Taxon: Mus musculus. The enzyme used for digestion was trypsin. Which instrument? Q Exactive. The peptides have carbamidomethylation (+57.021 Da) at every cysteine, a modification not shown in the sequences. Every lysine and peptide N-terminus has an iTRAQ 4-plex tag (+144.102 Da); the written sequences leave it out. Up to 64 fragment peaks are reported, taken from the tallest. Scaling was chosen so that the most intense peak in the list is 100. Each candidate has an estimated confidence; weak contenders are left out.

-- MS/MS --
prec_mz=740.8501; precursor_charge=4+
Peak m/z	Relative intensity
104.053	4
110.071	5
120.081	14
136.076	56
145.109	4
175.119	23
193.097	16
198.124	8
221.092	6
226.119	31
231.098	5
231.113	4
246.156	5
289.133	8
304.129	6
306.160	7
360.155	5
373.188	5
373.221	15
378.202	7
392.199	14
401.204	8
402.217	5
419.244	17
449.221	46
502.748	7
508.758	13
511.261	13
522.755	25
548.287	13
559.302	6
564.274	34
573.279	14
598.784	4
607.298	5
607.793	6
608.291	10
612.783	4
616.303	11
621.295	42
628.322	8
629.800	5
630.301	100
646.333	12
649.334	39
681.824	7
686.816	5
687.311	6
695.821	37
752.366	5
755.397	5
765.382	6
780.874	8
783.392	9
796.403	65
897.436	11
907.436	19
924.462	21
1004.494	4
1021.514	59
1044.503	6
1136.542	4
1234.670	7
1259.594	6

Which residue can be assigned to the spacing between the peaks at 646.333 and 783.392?
Spacing 137.059 -> histidine (H), residue mass 137.059.

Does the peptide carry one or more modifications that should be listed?
None to report.

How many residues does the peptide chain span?
It contains 23 residues.

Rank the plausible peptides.
1) LDWSHNFTNMLGYTDPQFTELMR (0.99)

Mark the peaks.
630.30 b9++
796.40 y6
1021.51 y8
136.08 immonium Y
449.22 b6++
621.30 b9-H2O++
649.33 y5
695.82 b10++
564.27 b8-H2O++
226.12 internal PQ
522.76 b7++
175.12 y1
924.46 y7
907.44 y7-NH3
419.24 y3
193.10 internal GY-CO
373.22 b2
573.28 b8++
120.08 immonium F
392.20 b5++
548.29 y4
511.26 y8++
646.33 b4
897.44 b6
783.39 b5
780.87 b12++
198.12 internal PQ-CO
628.32 b4-H2O
289.13 y2-NH3
502.75 y8-NH3++
306.16 y2
1259.59 b9
687.31 b10-NH3++
1044.50 b7
559.30 b3
221.09 internal GY
765.38 b5-H2O
110.07 immonium H
686.82 b10-H2O++
373.19 internal PQF
755.40 a5
752.37 b11++
231.10 internal TE
402.22 y3-NH3
1136.54 y9
104.05 immonium M
145.11 whole tag
1004.49 y8-NH3

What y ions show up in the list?
y1, y2, y3, y4, y5, y6, y7, y8 and y9.

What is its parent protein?
Citrate synthase, mitochondrial (Cs, Q9CZU6), residues 234 to 256; it is shared, with other genes numbering 1.

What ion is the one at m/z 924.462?
At m/z 924.462 the ion is y7, which denotes the last 7 residues (QFTELMR), charge 1+.

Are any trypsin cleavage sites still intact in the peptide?
Missed cleavages: none.